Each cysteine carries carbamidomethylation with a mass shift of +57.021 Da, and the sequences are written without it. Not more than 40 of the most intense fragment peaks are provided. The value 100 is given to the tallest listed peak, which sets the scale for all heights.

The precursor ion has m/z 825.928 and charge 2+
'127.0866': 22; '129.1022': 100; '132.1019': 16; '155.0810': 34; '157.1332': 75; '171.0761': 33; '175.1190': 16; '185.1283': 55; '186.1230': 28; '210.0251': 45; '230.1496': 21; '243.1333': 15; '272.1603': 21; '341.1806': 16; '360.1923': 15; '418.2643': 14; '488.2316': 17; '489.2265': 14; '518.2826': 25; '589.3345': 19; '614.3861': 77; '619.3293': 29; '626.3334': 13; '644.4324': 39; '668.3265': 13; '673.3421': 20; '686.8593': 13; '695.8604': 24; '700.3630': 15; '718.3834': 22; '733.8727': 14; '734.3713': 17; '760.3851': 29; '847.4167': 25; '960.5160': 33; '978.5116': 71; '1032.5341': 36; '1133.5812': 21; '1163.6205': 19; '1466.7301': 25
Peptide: ALSSEGKPYVTKEEL
Conf.: 90%
Elemental formula: C73H119N17O26
Monoisotopic mass: 1649.8512 Da
Explained intensity: 56%
Cleavages seen: 8 of 14
Source protein: Spectrin alpha chain, non-erythrocytic 1 (SPTAN1, Q13813)
Measured neutral mass: 1649.841 Da
Explained peaks: 157.13 -> a2+, 978.51 -> y8+, 185.13 -> b2+, 1032.53 -> b10+, 619.33 -> y5+, 760.39 -> b14++, 186.12 -> internal GK, 518.28 -> y4+, 1466.73 -> y13+, 695.86 -> b13++, 1133.58 -> b11+, 272.16 -> b3+, 230.15 -> internal TK, 673.34 -> b7+, 589.33 -> internal PYVTK, 1163.62 -> y10+, 488.23 -> b5+, 734.37 -> y13++ 13C, 341.18 -> b4-H2O+, 132.10 -> y1+, 360.19 -> internal PYV, 243.13 -> y2-H2O+, 733.87 -> y13++, 686.86 -> b13-H2O++

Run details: organism=Homo sapiens. The sample: material: lung tissue; clinical group: adjacent non-malignant lung tissue; method: nanoLC-MS/MS, Q Exactive Plus, data-dependent, label-free. Which fragmentation method? HCD.